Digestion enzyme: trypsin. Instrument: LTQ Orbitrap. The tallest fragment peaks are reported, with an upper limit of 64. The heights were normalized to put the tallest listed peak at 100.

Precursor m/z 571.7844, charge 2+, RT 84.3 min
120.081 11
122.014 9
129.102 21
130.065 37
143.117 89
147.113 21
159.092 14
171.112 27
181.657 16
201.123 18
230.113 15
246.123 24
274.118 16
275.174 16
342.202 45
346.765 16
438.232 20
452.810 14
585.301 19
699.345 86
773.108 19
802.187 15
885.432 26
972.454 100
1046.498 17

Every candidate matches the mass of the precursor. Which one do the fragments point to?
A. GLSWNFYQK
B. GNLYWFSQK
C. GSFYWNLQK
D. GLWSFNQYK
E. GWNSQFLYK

The answer is A.

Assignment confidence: confident
Marked peaks: [(147.113, "y1"), (275.174, "y2"), (438.232, "y3"), (585.301, "y4"), (699.345, "y5"), (885.432, "y6"), (972.454, "y7"), (171.112, "b2"), (129.102, "y1-H2O"), (143.117, "a2"), (201.123, "int(LS)"), (246.123, "int(SW-CO)"), (274.118, "int(SW)"), (120.081, "imm. F"), (159.092, "imm. W")]